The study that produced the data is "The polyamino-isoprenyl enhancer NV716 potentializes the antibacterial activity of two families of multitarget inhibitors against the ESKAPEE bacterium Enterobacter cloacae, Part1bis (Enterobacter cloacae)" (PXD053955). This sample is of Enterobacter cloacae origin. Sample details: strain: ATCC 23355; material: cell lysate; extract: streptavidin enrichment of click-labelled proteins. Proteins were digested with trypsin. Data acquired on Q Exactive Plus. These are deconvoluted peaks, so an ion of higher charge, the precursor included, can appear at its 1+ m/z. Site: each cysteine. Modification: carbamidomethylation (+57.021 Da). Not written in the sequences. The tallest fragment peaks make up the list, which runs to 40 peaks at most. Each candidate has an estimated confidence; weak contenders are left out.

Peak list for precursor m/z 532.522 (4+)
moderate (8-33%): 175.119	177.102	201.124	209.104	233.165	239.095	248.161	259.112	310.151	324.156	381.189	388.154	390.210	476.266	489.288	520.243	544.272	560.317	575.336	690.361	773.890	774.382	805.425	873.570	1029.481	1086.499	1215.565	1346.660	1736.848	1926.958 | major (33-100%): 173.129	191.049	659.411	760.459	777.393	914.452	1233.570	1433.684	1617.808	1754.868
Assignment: TVATHALSIFGDHSDVMAVR (99%)
Matched intensity: 58%; Bond coverage: 15 of 19; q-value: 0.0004; Observed mass: 2126.059 Da; Residues the ladder does not order: T1-V2, A3-T4, M17-V19
Labelled peaks:
| m/z | ion |
|---|---|
| 175.119 | y1 +R |
| 476.266 | y4 +MAV |
| 575.336 | y5 +V |
| 690.361 | y6 +D |
| 777.393 | y7 +S |
| 914.452 | y8 +H |
| 1029.481 | y9 +D |
| 1086.499 | y10 +G |
| 1233.570 | y11 +F |
| 1346.660 | y12 +I |
| 1433.684 | y13 +S |
| 773.890 | y14²⁺ +L |
| 1617.808 | y15 +A |
| 1754.868 | y16 +H |
| 1926.958 | y18 +AT |
| 201.124 | b2 +TV |
| 1215.565 | y11-H2O |
| 1736.848 | y16-H2O |
| 173.129 | a2 |
| 209.104 | internal-HA |
| 310.151 | internal-ATH |
| 381.189 | internal-ATHA |